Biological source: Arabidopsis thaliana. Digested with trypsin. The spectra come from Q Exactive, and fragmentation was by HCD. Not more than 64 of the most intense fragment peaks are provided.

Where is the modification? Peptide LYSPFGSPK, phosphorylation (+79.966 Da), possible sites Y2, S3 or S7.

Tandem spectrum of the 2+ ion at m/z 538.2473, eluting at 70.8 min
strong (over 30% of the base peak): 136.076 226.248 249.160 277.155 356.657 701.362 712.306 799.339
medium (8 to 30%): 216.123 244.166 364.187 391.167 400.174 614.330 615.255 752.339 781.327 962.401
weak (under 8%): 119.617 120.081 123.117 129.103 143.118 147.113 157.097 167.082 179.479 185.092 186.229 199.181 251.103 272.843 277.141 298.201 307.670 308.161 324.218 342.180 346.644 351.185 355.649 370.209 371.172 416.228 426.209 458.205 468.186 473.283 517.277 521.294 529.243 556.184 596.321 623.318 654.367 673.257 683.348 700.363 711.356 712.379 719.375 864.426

LYSPFGS[Phospho]PK, with S7 as the site. Judged by y6^2 at 356.657, y5 at 615.255 and y6 at 712.306, the fit is to S7 and not to S3. Compatible with b2 at 277.155, y6 at 712.306 and y7 at 799.339: S7. Not compatible: Y2.

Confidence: 99%
Fragment assignments: 120.081 is immonium F | 129.103 is y1-H2O | 136.076 is immonium Y | 147.113 is y1 | 157.097 is internal SP-CO | 167.082 is internal SP-H2O | 185.092 is internal SP | 244.166 is y2 | 249.160 is a2 | 251.103 is internal YS | 277.155 is b2 | 307.670 is y6-H3PO4^2 | 351.185 is y7-H3PO4^2 | 356.657 is y6^2 | 364.187 is b3 | 370.209 is y4-H3PO4 | 391.167 is y7-H2O^2 | 400.174 is y7^2 | 468.186 is y4 | 517.277 is y5-H3PO4 | 529.243 is prec-H2O^2 | 614.330 is y6-H3PO4 | 615.255 is y5 | 701.362 is y7-H3PO4 | 712.306 is y6 | 781.327 is y7-H2O | 799.339 is y7 | 864.426 is y8-H3PO4 | 962.401 is y8